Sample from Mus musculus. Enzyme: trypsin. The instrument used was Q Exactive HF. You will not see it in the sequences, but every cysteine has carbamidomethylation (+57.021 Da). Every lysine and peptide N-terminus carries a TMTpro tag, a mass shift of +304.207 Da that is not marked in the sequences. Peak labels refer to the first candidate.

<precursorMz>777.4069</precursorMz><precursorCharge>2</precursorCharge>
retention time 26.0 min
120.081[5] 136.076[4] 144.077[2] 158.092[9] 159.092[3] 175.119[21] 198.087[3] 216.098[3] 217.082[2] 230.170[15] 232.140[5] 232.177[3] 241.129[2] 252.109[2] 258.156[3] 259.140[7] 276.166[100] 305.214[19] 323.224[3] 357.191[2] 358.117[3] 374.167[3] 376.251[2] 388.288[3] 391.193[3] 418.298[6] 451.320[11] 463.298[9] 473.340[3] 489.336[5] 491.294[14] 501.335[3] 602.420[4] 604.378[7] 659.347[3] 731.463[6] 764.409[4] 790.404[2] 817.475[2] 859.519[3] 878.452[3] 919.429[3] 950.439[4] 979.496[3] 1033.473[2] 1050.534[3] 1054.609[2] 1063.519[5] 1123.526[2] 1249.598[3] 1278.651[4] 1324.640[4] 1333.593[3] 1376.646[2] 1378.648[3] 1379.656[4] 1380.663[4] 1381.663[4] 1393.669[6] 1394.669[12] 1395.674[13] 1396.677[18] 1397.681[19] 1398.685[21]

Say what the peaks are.
175.119 (y(1) +R); 276.166 (y(2) +T); 391.193 (y(3) +D); 790.404 (y(7)); 950.439 (y(8) +C); 1063.519 (y(9) +L); 491.294 (b(1) +W); 604.378 (b(2) +L); 764.409 (b(3) +C); 878.452 (b(4) +N); 979.496 (b(5) +T); 1050.534 (b(6) +A); 1278.651 (b(8) +ID); 158.092 (y(1)-NH3); 258.156 (y(2)-H2O); 259.140 (y(2)-NH3); 374.167 (y(3)-NH3); 463.298 (a(1)); 198.087 (internal NT-H2O); 216.098 (internal NT); 217.082 (internal DT); 159.092 (W immonium); 305.214 (cleaved tag)

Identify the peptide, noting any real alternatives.
- WLCNTAIDTR	99%

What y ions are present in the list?
y1, y2, y3, y7, y8 and y9.

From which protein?
Protein unc-45 homolog B (Unc45b, Q8CGY6), residues 517 to 526.